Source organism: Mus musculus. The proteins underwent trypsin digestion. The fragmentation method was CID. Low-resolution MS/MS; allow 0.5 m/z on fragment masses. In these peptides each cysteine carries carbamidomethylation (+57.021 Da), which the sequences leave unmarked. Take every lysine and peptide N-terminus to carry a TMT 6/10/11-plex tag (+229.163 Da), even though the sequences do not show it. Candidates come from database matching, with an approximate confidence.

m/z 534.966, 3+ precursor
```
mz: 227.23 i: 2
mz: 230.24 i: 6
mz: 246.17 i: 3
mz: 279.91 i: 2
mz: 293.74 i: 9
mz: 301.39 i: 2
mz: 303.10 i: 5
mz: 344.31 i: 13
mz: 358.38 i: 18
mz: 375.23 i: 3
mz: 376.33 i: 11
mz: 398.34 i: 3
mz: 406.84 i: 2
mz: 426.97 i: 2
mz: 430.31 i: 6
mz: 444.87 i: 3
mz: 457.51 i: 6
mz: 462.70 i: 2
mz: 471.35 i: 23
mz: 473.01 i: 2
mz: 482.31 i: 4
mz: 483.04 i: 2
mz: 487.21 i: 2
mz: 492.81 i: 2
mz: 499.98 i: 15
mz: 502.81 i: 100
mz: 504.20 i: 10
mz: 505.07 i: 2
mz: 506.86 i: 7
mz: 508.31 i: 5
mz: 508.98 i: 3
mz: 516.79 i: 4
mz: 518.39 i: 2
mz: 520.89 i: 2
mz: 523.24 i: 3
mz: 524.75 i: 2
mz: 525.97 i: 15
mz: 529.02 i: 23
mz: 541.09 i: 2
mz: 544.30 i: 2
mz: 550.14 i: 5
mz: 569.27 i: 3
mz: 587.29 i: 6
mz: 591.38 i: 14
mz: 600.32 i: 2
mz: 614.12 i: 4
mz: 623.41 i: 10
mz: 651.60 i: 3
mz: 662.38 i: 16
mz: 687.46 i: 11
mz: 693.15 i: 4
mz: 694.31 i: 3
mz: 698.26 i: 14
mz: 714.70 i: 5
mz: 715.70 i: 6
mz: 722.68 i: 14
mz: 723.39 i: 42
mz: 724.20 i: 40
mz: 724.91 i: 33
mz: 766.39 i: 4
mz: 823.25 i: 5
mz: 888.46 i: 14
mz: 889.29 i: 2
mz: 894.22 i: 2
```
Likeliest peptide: AEREPEASQK
Probability: 99%
Modifications: only the fixed ones
Elemental formula: C62[13C]8H117N17[15N]2O23
Calculated monoisotopic mass: 1601.8779 Da
Cleavages seen: 7 of 9
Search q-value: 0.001
Protein: Protein 4.1 (Epb41, P48193)
Residues: 194-203
Species: Mus musculus
Neutral mass: 1601.876 Da
Residues whose order the peaks leave open: A1-E2, P5-E6
Explained peaks:
293.74,b3++
358.38,b4++ or y1-H2O
376.33,y1
430.31,b2
444.87,y6++
471.35,b6++
504.20,y2
505.07,y2 isotope
506.86,b7++
529.02,prec-H2O+++
587.29,y8++
591.38,y3
662.38,y4
687.46,a4
888.46,y6
889.29,y6 isotope